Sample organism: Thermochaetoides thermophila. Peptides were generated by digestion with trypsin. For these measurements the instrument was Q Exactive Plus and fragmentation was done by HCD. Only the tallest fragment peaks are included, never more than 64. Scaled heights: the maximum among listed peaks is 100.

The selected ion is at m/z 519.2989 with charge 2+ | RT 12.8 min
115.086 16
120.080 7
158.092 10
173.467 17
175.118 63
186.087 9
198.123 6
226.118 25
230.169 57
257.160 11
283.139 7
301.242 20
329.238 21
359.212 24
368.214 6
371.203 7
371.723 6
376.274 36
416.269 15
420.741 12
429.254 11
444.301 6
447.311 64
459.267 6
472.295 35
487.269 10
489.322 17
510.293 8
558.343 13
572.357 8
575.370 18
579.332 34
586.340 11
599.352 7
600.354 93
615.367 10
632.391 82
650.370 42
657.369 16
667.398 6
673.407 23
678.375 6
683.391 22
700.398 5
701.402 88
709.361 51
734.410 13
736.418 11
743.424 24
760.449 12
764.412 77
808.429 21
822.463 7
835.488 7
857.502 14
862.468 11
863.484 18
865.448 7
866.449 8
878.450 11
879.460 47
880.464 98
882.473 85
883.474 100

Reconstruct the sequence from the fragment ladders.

Neutral precursor mass: 1036.583 Da, from m/z 519.2989 at charge 2+.

y series, C-terminal end first, starting from the mass of water plus a proton (19.018):
y1 175.118: +156.100 = R
y? 459.267: +284.149 = a gap that fits Q + R (order open)
y? 709.361: +250.094 = a gap that fits S + Y (order open)
From the last y ion up to MH+: 328.23 = V with the terminal +229.16

b series from the N-terminal end, starting value H+ (1.007):
b1 329.238: +328.231 = V with the terminal +229.16
b2 416.269: +87.031 = S
b3 579.332: +163.063 = Y
b4 650.370: +71.038 = A
b5 764.412: +114.042 = N
b6 863.484: +99.072 = V
(MH+ - H2O) less the final b ion: 156.10 = R

The sequence assigned to this spectrum is (tmt)-VSYANVR, and its computed mass is 1036.587 Da.

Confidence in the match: 0.99
Peak labels: 158.09 y1-NH3, 175.12 y1, 230.17 cleaved tag, 257.16 y2-NH3, 301.24 a1, 329.24 b1, 371.20 y3-NH3, 416.27 b2, 459.27 y4, 510.29 precursor-H2O 2+, 579.33 b3, 650.37 b4, 709.36 y6, 736.42 a5, 764.41 b5, 835.49 a6, 863.48 b6
Probably mixed in: (tmt)-ELQTPQGQAK(tmt), 3+, precursor 519.97. Ions: 376.27 y1, 447.31 y2, 472.30 b2, 575.37 y3, 600.35 b3, 632.39 y4, 701.40 b4, 760.45 y5, 857.50 y6